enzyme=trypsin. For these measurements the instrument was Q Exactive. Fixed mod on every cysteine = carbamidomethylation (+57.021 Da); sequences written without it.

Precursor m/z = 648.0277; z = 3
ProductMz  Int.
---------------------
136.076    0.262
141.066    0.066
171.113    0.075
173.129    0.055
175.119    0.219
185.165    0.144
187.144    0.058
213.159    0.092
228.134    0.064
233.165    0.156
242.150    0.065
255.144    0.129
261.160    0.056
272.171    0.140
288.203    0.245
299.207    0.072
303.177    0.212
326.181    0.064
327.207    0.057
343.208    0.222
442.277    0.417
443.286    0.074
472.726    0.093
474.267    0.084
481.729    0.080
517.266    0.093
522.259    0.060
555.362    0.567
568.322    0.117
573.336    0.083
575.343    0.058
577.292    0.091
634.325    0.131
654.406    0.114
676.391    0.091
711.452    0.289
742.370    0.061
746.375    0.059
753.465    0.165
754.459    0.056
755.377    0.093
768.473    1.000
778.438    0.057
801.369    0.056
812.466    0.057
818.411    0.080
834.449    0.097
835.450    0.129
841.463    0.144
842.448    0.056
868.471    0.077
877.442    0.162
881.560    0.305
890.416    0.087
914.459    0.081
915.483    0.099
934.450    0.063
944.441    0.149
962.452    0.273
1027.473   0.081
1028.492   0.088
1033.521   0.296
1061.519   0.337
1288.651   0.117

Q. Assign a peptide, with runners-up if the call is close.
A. LFCRPGSGSVLGGVIVAPR 0.99

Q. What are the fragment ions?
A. {"768.473": "y8", "555.362": "y5", "442.277": "y4", "1061.519": "b10", "881.560": "y9", "1033.521": "a10", "711.452": "y7", "962.452": "b9", "343.208": "y3", "175.119": "y1", "233.165": "a2", "944.441": "b9-H2O", "841.463": "y17++", "185.165": "VL-CO internal", "272.171": "y2", "255.144": "y2-NH3", "1288.651": "b13", "472.726": "b9-H2O++", "213.159": "VL internal", "577.292": "b4", "481.729": "b9++", "171.113": "LG internal", "228.134": "LGG internal", "326.181": "y3-NH3", "522.259": "b10-H2O++", "801.369": "b7-NH3", "261.160": "b2"}

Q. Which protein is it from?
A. NAD(P)H dehydrogenase (quinone) (FRAAL1206, Q0RRF1), residues 420 to 438.

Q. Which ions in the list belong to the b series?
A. b2, b4, b9, b10 and b13.

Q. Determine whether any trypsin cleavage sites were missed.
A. No.

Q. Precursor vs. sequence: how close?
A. The mass error is -0.3 ppm, as the calculated m/z is 648.0279.